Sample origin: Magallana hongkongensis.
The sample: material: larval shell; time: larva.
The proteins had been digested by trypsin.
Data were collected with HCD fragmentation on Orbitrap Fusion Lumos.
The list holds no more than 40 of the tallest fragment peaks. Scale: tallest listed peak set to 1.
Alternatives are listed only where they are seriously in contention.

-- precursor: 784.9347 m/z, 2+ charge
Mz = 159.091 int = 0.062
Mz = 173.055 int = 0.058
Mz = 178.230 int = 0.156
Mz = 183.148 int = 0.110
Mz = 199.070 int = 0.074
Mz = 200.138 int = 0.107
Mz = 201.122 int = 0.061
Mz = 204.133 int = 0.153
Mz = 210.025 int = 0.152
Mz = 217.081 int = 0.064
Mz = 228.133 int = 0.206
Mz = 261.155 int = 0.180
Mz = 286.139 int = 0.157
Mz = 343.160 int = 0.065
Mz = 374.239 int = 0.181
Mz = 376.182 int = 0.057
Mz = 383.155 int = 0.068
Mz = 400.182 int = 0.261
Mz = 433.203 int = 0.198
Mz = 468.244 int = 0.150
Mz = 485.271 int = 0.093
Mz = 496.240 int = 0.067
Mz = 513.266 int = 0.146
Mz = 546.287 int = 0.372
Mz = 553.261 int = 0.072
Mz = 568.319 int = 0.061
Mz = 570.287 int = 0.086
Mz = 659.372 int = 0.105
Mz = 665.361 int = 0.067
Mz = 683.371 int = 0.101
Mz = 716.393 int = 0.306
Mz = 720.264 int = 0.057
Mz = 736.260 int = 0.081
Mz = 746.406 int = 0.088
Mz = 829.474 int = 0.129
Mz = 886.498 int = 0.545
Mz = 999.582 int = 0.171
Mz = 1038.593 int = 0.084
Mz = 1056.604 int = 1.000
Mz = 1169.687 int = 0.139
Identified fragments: y2 204.13 | y4 374.24 | y6 546.29 | y7 659.37 | y8 716.39 | y9 829.47 | y10 886.50 | y11 999.58 | y12 1056.60 | y13 1169.69 | b2 173.06 | b3 286.14 | b4 400.18 | b5 513.27 | b6 570.29 | b7 683.37 | y12-H2O 1038.59 | b4-NH3 383.16 | b5-NH3 496.24 | b6-NH3 553.26 | b7-H2O 665.36 | a5 485.27 | int IN-CO 200.14 | int IN 228.13 | int DIN 343.16
Rank 1: GDINIGLGLGIGDGIGK
Match confidence: 99%
Error: -1.4 ppm | Bonds covered: 12 of 16 | Precursor neutral mass: 1567.855 Da | Order taken from the database: G1-D2, G12-D13, G14-I15, G16-K17